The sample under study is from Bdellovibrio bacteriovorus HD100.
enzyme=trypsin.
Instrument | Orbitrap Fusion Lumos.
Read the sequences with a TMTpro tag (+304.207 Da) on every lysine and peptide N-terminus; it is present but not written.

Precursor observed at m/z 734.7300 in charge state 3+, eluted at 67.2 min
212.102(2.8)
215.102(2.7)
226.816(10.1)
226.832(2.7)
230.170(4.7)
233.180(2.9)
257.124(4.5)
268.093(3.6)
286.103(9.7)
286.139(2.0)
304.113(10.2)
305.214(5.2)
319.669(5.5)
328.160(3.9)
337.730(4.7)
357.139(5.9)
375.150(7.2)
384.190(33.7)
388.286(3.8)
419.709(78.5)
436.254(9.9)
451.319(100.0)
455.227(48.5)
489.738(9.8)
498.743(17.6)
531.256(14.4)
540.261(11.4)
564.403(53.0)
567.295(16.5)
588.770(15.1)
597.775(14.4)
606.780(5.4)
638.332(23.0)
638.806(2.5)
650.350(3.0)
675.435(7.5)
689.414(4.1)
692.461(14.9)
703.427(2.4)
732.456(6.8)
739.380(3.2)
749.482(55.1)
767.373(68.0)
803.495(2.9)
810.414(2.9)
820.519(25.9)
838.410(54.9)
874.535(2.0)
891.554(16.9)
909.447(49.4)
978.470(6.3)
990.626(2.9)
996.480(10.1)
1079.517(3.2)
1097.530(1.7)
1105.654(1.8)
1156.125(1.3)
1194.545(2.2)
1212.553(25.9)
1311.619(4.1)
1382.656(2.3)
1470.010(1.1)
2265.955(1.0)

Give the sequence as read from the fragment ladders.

Converting the precursor at m/z 734.7300 (3+) to neutral mass gives 2201.168 Da.

For the y series, read from the C-terminus and start from water plus a proton (19.018):
y1 451.319: +432.301 = K(+304.21)
y2 564.403: +113.084 = L/I
y3 692.461: +128.058 = Q
y4 749.482: +57.021 = G
y5 820.519: +71.037 = A
y6 891.554: +71.035 = A
y7 990.626: +99.072 = V
y8 1105.654: +115.028 = D
Difference between MH+ and the last y ion: 1096.52 = an unassigned stretch

b ladder from the N-terminus, baseline proton = 1.007:
b1 436.254: +435.247 = M with the terminal +304.21
b2 567.295: +131.041 = M
b3 638.332: +71.037 = A
b4 767.373: +129.041 = E
b5 838.410: +71.037 = A
b6 909.447: +71.037 = A
b7 996.480: +87.033 = S
b8 1097.530: +101.050 = T
b9 1212.553: +115.023 = D
b10 1311.619: +99.066 = V
b11 1382.656: +71.037 = A

Spectrum assigned to MMAEAASTDVAAGQIK (calc. 2201.168 Da). The ladders do not distinguish L from I.

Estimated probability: 99%
Identified fragments: int DV 215.102 | int AGQ 257.124 | int STD-18 286.103 | int DVA 286.139 | int STD 304.113 | cleaved tag 305.214 | int AAGQ 328.160 | int ASTD 375.150 | b1 436.254 | y1 451.319 | y2 564.403 | b2 567.295 | b3 638.332 | y3-17 675.435 | y3 692.461 | y4-17 732.456 | a4 739.380 | y4 749.482 | b4 767.373 | y5-17 803.495 | a5 810.414 | y5 820.519 | b5 838.410 | y6-17 874.535 | y6 891.554 | b6 909.447 | b7-18 978.470 | y7 990.626 | b7 996.480 | b8-18 1079.517 | b8 1097.530 | y8 1105.654 | b9-18 1194.545 | b9 1212.553 | b10 1311.619 | b11 1382.656